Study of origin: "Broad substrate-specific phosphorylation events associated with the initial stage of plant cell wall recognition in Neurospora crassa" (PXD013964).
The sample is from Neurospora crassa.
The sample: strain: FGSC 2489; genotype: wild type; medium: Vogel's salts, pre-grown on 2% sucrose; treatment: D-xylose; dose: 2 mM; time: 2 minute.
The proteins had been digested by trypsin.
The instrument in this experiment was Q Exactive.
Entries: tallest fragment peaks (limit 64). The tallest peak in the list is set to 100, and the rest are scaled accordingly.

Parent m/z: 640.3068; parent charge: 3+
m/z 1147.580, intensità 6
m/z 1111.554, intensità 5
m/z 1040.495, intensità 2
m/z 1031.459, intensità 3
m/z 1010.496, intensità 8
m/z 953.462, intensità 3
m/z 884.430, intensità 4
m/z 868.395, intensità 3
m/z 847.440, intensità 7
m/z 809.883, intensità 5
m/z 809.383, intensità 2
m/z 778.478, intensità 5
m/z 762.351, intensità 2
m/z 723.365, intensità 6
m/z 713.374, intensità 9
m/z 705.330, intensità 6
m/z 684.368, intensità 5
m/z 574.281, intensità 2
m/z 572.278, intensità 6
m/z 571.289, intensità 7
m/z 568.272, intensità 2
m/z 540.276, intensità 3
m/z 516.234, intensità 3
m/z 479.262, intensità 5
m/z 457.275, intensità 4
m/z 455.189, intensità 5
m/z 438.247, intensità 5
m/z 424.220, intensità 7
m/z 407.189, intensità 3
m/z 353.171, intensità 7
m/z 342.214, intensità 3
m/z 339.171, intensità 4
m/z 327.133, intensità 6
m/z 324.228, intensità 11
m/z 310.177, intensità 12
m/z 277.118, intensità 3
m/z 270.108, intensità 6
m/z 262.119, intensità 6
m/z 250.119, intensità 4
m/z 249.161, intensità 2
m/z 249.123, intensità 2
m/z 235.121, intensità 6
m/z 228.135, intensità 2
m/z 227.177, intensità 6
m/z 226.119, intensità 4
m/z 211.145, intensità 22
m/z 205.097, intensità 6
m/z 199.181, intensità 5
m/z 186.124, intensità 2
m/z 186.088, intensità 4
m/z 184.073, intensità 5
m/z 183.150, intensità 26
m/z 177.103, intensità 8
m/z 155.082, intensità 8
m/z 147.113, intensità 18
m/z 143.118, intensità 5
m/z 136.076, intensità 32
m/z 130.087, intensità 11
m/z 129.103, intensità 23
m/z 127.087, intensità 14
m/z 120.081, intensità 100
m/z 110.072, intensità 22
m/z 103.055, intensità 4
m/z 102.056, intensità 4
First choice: FGPGDGQLHYYLFNYK, high, 99%
Elemental formula: C93H123N21O24
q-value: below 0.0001
Protein match: Glycylpeptide N-tetradecanoyltransferase (gtt-1, Q7S3C8)
Stretches of unproven order: F1-G2, G4-D5, G6-L8
Peak labels:
H immonium 110.072
F immonium 120.081
internal-GP-28 127.087
y1-18 129.103
y1-17 130.087
Y immonium 136.076
y1 147.113
internal-GP 155.082
a2 177.103
internal-GQ 186.088
b2 205.097
internal-FN 262.119
internal-PGD 270.108
y2 310.177
internal-YY 327.133
y3-17 407.189
y3 424.220
internal-PGDGQ 455.189
internal-PGDGQL 568.272
y4 571.289
y14^3+ 572.278
y8^2+ 574.281
y5 684.368
y11^2+ 723.365
y13^2+ 809.383
y6 847.440
y7 1010.496